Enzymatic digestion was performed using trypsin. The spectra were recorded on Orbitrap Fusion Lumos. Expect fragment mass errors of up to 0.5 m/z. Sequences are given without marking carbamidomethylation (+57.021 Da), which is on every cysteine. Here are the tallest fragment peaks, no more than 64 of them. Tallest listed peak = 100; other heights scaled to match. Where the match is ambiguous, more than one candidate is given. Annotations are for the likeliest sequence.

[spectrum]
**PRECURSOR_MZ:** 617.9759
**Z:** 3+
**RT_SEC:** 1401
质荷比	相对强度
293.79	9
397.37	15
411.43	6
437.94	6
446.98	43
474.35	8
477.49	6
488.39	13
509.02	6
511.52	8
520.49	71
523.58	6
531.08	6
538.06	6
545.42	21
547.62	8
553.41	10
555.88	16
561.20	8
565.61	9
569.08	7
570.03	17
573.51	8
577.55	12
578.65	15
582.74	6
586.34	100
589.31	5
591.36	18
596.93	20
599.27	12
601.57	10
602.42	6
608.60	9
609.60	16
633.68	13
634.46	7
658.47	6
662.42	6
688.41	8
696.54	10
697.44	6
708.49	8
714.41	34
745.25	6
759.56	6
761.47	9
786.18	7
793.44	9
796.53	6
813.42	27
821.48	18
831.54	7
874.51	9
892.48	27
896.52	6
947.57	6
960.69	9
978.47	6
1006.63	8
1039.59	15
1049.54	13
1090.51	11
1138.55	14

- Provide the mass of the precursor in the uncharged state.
  Evaluating 3 × (m/z − 1.00728) gives 1850.906 Da.

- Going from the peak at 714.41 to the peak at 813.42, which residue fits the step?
  A difference of 99.01 is observed; it matches valine (V), residue mass 99.07.

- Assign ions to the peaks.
  586.34 [y5], 520.49 [b9(2+)], 446.98 [b8(2+)], 714.41 [y6], 892.48 [b8], 813.42 [y7], 821.48 [b7], 570.03 [b10(2+)], 1039.59 [b9], 1138.55 [b10], 601.57 [y11(2+)], 793.44 [a7], 874.51 [b8-H2O], 293.79 [y5(2+)], 708.49 [b6], 411.43 [b7(2+)], 796.53 [y7-NH3], 437.94 [b8-H2O(2+)]

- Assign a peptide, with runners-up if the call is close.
  LHREDGIAM(+15.99)VQPENAR
Probability: 0.99

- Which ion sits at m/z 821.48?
  The m/z 821.48 peak is b7, meaning the first 7 residues (LHREDGI), charge 1+.